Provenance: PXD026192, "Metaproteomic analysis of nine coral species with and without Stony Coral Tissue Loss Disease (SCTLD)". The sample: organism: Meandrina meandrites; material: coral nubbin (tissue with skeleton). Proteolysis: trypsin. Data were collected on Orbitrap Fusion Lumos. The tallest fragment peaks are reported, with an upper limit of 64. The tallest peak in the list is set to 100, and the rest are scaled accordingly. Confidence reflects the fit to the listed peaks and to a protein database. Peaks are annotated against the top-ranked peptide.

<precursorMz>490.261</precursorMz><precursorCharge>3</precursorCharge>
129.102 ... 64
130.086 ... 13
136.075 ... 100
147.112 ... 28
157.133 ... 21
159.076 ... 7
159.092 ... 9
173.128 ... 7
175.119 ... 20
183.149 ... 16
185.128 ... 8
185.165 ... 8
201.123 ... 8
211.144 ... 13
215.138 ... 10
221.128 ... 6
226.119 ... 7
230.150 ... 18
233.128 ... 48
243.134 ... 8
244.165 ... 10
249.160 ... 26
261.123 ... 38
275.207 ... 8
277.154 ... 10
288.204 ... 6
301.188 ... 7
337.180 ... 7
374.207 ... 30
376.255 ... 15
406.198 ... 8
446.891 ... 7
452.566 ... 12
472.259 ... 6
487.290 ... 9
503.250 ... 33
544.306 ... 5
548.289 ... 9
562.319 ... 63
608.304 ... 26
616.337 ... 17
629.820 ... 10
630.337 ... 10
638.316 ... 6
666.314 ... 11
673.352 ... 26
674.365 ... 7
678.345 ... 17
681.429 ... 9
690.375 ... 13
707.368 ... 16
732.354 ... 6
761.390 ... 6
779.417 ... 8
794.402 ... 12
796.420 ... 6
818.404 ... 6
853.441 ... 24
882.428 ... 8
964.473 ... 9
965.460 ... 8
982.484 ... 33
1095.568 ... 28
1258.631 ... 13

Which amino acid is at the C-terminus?
Lysine (K)

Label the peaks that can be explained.
136.075 Y immonium | 129.102 y1-H2O | 562.319 y5 | 233.128 int. PY-CO | 261.123 int. PY | 503.250 int. PYIE | 982.484 y8 | 374.207 b3 | 147.112 y1 | 1095.568 y9 | 673.352 y6-NH3 | 249.160 int. YI-CO | 853.441 y7 | 230.150 int. TK | 678.345 y11++ | 616.337 b5 | 183.149 a2 | 376.255 y3 | 130.086 y1-NH3 | 1258.631 y10 | 690.375 y6 | 211.144 b2 | 452.566 y11+++ | 666.314 int. PYIEY | 629.820 y10++ | 277.154 int. YI | 215.138 int. IE-CO | 487.290 b4 | 548.289 y9++ | 964.473 b8 | 243.134 int. IE | 965.460 y8-NH3 | 406.198 int. YIE | 275.207 y2 | 337.180 y6-NH3++ | 761.390 b6-H2O | 544.306 y5-H2O

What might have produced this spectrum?
LPYIEYQGETKK
Certainty: 0.99